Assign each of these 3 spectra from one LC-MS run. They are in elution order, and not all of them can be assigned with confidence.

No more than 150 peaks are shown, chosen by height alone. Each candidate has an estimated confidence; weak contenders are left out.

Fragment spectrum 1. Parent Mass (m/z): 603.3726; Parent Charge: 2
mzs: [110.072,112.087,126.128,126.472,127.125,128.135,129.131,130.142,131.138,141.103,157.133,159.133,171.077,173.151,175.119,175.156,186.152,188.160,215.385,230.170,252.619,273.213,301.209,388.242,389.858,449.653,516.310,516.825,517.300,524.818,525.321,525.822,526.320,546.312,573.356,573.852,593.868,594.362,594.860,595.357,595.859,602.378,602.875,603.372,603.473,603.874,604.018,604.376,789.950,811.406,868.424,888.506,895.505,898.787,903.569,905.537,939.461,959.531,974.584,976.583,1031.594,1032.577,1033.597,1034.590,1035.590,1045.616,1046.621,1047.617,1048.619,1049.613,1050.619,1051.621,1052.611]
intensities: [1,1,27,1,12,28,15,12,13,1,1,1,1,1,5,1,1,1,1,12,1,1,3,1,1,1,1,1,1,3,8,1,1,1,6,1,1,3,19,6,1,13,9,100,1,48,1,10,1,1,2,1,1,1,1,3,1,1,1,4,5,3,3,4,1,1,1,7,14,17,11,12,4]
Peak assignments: 175.119 y1 | 905.537 y6 | 301.209 b1 | 388.242 b2 | 546.312 b4 | 903.569 b5 | 516.310 b6^2+ | 888.506 y6-NH3 | 273.213 a1 | 594.362 parent-H2O^2+ | 594.860 parent-NH3^2+ | 603.372 parent^2+ | 112.087 imm R-NH3 | 230.170 intact tag | 126.128 reporter ion | 127.125 reporter ion | 128.135 reporter ion | 129.131 reporter ion | 130.142 reporter ion | 131.138 reporter ion | 595.357 parent-NH3^2+ 13C | 595.859 parent-NH3^2+ 13C2 | 603.874 parent^2+ 13C | 604.376 parent^2+ 13C2
Proposed peptides:
1. [TMT6plex]-ASSAK[TMT6plex]QR (45%)

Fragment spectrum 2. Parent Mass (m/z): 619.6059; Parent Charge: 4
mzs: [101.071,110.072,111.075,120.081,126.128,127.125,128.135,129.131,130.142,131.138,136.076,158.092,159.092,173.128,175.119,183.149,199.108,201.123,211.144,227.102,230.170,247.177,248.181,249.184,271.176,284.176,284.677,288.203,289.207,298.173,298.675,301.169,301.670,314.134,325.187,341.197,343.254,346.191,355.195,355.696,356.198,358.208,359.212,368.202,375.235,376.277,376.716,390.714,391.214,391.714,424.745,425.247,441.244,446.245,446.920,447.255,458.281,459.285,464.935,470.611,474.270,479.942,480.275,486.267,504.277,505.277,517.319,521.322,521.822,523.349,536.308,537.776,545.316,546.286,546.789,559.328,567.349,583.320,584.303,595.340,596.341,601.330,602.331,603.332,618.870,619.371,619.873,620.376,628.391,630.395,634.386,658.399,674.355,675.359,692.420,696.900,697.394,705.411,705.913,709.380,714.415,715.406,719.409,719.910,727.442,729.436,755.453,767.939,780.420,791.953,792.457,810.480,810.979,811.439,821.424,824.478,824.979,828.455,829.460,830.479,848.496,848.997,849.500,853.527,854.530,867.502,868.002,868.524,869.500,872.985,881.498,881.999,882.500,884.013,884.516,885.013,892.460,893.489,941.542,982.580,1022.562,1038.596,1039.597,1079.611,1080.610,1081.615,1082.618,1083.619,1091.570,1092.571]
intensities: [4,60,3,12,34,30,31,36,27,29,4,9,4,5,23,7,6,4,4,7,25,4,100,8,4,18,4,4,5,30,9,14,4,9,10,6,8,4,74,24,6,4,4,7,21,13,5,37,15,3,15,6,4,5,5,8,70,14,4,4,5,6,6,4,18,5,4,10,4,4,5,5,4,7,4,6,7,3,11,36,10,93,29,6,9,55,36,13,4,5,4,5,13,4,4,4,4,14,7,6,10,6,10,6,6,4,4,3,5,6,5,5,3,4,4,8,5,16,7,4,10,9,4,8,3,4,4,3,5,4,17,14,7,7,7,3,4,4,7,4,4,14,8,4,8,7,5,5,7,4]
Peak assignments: no ion series assigned
Proposed peptides: no reliable match

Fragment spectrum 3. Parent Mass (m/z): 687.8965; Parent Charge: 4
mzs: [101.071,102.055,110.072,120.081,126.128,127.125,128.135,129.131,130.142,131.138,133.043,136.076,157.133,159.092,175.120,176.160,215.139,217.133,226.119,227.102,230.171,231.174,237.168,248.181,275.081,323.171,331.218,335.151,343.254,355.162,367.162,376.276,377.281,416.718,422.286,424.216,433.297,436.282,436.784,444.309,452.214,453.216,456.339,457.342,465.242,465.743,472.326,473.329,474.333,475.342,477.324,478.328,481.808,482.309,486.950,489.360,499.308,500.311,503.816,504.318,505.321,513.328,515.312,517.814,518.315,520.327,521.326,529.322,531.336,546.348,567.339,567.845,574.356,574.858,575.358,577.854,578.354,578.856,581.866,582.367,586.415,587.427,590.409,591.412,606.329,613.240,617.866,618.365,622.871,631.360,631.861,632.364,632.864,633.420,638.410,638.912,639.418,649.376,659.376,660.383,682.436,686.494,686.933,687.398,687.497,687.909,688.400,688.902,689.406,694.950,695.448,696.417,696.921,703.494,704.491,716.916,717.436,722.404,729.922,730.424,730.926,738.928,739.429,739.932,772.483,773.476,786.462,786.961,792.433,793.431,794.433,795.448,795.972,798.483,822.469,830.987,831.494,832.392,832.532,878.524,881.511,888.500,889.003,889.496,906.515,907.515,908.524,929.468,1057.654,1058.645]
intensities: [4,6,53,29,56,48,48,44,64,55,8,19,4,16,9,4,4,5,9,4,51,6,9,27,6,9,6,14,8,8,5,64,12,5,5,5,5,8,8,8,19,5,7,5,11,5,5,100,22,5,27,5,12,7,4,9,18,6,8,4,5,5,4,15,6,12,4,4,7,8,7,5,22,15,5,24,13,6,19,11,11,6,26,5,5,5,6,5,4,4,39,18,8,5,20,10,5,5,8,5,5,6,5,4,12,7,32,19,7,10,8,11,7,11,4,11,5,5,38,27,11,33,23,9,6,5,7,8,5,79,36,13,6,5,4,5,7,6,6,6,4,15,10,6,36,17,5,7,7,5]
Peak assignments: 376.276 y1 | 473.329 y2 | 237.168 y2^2+ | 586.415 y3 | 587.427 b1 | 481.808 b4^2+ | 567.339 b6^2+ | 631.861 b7^2+ | 738.928 b9^2+ | 830.987 b11^2+ | 888.500 b12^2+ | 729.922 b9-H2O^2+ | 786.462 b10-H2O^2+ | 786.961 b10-NH3^2+ | 822.469 b11-NH3^2+ | 102.055 imm E | 120.081 imm F | 133.043 imm C(cam) | 230.171 intact tag | 126.128 reporter ion | 127.125 reporter ion | 128.135 reporter ion | 129.131 reporter ion | 130.142 reporter ion | 131.138 reporter ion | 231.174 intact tag 13C | 377.281 y1 13C | 474.333 y2 13C | 482.309 b4^2+ 13C | 567.845 b6^2+ 13C | 632.364 b7^2+ 13C | 632.864 b7^2+ 13C2 | 730.424 b9-H2O^2+ 13C | 730.926 b9-H2O^2+ 13C2 | 739.429 b9^2+ 13C | 739.932 b9^2+ 13C2 | 831.494 b11^2+ 13C | 889.003 b12^2+ 13C
Proposed peptides:
1. [TMT6plex]-K[TMT6plex]FLDGNELTLADC[Carbamidomethyl]NLLPK[TMT6plex] (95%)

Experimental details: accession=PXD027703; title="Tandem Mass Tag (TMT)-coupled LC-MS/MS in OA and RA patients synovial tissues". Organism of origin: Homo sapiens. Sample conditions: run type: fraction series; material: synovial tissue; mixed groups: rheumatoid arthritis pools and osteoarthritis pools; extract: high pH reversed-phase peptide fraction. The proteins were cleaved with trypsin. Peptides were fragmented with HCD and the spectra were recorded on Q Exactive.